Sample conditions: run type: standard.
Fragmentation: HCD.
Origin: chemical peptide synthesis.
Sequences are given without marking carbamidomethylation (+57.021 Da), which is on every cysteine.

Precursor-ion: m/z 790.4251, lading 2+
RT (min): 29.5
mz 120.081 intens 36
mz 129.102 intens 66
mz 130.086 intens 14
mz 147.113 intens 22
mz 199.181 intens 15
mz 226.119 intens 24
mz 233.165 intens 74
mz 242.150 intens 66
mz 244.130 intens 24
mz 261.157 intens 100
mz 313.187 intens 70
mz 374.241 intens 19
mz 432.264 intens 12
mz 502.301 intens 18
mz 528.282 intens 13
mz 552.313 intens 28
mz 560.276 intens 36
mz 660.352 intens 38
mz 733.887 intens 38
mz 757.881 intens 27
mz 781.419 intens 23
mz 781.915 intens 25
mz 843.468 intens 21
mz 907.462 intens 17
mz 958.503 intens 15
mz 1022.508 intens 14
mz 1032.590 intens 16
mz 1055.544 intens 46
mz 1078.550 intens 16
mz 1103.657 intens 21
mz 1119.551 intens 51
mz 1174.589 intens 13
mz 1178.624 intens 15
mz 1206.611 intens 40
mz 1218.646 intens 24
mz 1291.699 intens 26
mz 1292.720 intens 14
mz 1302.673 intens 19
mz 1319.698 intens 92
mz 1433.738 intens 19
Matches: {"IFTDASSRSIGALNK": "99%"}
PTMs: none | Molecular formula: C68H114N20O23 | Precursor neutral mass: 1578.836 Da
Ion assignments: 147.113 -> y1 | 374.241 -> y3 | 502.301 -> y5 | 1032.590 -> y10 | 552.313 -> y11²⁺ | 1218.646 -> y12 | 733.887 -> y14²⁺ | 261.157 -> b2 | 1078.550 -> b10 | 1206.611 -> b12 | 1319.698 -> b13 | 660.352 -> b13²⁺ | 1433.738 -> b14 | 129.102 -> y1-H2O | 130.086 -> y1-NH3 | 244.130 -> y2-NH3 | 1302.673 -> b13-NH3 | 233.165 -> a2 | 1178.624 -> a12 | 1291.699 -> a13 | 781.419 -> parent-H2O²⁺ | 781.915 -> parent-NH3²⁺ | 242.150 -> internal-IGA | 120.081 -> immonium F